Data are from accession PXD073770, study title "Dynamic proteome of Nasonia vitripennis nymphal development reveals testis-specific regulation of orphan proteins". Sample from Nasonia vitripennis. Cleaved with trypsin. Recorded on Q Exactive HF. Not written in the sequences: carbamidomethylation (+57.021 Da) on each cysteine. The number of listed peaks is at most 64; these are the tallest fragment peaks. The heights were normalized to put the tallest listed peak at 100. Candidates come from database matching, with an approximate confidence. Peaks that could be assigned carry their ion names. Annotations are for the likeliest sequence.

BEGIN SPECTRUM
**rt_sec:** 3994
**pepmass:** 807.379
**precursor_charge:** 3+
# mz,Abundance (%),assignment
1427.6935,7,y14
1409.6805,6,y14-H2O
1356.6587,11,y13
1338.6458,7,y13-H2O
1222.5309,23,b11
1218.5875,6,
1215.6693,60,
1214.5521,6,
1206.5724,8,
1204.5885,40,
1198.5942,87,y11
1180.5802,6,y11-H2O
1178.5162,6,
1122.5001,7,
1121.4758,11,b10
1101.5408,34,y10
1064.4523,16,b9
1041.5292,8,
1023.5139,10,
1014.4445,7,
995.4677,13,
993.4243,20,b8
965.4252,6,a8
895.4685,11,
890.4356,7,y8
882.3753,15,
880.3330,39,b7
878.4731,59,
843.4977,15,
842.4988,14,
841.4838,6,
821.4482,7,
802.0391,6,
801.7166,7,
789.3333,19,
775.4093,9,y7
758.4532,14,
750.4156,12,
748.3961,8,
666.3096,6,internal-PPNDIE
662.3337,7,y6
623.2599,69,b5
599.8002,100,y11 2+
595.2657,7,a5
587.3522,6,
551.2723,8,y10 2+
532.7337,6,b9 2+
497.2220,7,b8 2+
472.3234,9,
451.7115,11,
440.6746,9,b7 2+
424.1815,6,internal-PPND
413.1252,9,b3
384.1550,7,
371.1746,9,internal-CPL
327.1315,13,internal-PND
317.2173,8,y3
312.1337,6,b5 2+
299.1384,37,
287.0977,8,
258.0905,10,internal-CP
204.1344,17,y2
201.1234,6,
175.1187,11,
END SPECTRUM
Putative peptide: HDCPLPCIAGTPPNDIESEIGK, 99%
Monoisotopic mass: 2419.1148 Da; Bonds covered: 13 of 21; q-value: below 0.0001; Organism: Nasonia vitripennis; Measured neutral mass: 2419.115 Da; Order not fixed by the main ion series: H1-C3, P4-L5, P6-C7, P13-N14, E17-E19, G21-K22